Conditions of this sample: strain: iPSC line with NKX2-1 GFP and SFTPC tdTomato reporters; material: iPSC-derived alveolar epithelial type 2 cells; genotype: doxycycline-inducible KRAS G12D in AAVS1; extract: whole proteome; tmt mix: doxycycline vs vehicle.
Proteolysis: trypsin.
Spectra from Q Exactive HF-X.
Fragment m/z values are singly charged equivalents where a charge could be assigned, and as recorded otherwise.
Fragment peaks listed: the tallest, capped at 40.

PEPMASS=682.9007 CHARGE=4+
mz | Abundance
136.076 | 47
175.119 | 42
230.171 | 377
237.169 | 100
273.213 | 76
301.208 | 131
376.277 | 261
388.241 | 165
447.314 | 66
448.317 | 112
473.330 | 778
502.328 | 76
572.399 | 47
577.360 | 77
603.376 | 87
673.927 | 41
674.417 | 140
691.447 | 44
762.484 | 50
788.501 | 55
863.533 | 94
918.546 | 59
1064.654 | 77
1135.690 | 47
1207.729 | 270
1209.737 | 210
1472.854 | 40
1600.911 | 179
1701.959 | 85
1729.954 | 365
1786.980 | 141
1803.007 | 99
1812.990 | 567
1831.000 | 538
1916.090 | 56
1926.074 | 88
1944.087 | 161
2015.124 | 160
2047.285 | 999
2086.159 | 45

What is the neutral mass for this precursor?
2727.574 Da, calculated as (m/z − 1.00728) × 4.

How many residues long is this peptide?
19 amino acid residues.

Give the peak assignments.
376.277 (y1), 473.330 (y2), 237.169 (y2++), 572.399 (y3), 1472.854 (b9), 1600.911 (b10), 1729.954 (b11), 1831.000 (b12), 1944.087 (b13), 2015.124 (b14), 2086.159 (b15), 1812.990 (b12-H2O), 1926.074 (b13-H2O), 1701.959 (a11), 1803.007 (a12), 1916.090 (a13), 230.171 (whole tag)

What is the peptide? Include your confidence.
1. (tmt)-TSK(tmt)RPEESVQETLAAAVPK(tmt) | 99%

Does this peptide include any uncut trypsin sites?
n = 1; after K3.

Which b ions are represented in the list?
b9, b10, b11, b12, b13, b14 and b15.

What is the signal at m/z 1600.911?
m/z 1600.911 is identified as b10, representing the first 10 residues (TSKRPEESVQ), charge 1+.

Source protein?
Huntingtin (HTT, P42858), residues 216 to 234.